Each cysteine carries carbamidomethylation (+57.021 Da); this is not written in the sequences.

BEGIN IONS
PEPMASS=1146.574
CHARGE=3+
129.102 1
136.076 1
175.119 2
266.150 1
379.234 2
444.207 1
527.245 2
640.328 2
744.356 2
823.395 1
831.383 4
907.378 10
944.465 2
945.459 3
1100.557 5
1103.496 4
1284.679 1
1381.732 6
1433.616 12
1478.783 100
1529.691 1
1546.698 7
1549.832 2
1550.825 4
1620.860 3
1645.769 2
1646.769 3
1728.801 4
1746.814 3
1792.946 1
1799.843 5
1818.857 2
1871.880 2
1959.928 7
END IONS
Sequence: KADEN(+0.98)GGAYPVSNELVTAAAPPALGVLSPEDIDR
Estimated probability: 90%
Modifications: deamidation on N5
Chemical formula: C149H237N39O54
Calculated monoisotopic mass: 3436.6998 Da
Backbone bonds with an ion: 17 of 33
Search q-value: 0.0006
Measured neutral mass: 3436.700 Da
Interpreted peaks: y1 175.119, y6 744.356, y7 831.383, y8 944.465, y10 1100.557, y12 1284.679, y13 1381.732, y14 1478.783, y15 1549.832, y16 1620.860, y18 1792.946, b4 444.207, b9 907.378, b11 1103.496, b14 1433.616, b15 1546.698, b16 1645.769, b16++ 823.395, b17 1746.814, b20 1959.928, b17-H2O 1728.801, b18-H2O 1799.843, b19-NH3 1871.880, int(APP) 266.150, int(PPAL) 379.234, int(PVSNE) 527.245, int(PVSNEL) 640.328, imm Y 136.076, b16 isotope 1646.769

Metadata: The sample comes from Nicotiana benthamiana. Sample conditions: material: leaf nuclear fractions and isolated Cajal bodies; extract: fluorescence-activated sorted nuclei and particles, crosslink reversed; method: label-free, Orbitrap Exploris 480, top20 HCD; pooled peak list. Peptides were generated by digestion with trypsin. Fragment m/z values are singly charged equivalents where a charge could be assigned, and as recorded otherwise.